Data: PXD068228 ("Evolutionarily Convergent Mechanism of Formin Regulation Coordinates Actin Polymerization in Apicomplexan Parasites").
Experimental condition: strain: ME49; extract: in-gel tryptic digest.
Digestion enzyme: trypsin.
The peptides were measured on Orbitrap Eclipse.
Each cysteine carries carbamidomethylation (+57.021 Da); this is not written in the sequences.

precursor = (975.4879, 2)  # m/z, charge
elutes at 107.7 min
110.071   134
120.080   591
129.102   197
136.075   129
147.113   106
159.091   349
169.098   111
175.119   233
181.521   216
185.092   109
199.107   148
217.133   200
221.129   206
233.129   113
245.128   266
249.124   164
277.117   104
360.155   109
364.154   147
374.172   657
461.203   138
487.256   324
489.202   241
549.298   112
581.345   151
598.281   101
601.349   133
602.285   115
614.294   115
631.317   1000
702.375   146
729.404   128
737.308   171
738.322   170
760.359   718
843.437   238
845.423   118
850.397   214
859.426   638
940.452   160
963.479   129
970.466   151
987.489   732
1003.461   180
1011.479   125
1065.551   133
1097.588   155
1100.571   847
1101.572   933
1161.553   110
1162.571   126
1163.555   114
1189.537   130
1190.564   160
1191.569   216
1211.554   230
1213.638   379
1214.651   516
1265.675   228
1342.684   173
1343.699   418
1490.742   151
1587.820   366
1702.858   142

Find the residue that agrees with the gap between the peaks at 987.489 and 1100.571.
Difference 113.082, in line with leucine or isoleucine (L/I) (residue mass 113.084).

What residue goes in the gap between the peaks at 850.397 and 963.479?
Spacing 113.082 -> leucine or isoleucine (L/I), residue mass 113.084.

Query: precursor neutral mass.
1948.961 Da, i.e. (m/z − 1.00728) × 2.

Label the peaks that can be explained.
y1	175.12
y6	631.32
y7	760.36
y8	859.43
y9	987.49
y10	1100.57
y12	1342.68
b2	249.12
b3	364.15
b4	461.20
b6	737.31
b7	850.40
b8	963.48
y6-NH3	614.29
y9-NH3	970.47
a2	221.13
internal-PS	185.09
internal-PF-CO	217.13
internal-PF	245.13
internal-FE	277.12
internal-FDP	360.16
internal-PFE	374.17
internal-PFEI	487.26
internal-DPFE	489.20
imm F	120.08
y10 13C	1101.57

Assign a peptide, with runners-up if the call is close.
TFDPFEILQVEPSASNR
Match probability: 99%

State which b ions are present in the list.
b2, b3, b4, b6, b7 and b8.

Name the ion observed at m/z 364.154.
m/z 364.154 is assigned as b3, that is, the first 3 residues (TFD), charge 1+.

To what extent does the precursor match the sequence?
theoretical_mz=975.4838; error=+4.2 ppm.

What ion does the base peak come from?
m/z 631.317: y6, the last 6 residues (PSASNR), charge 1+.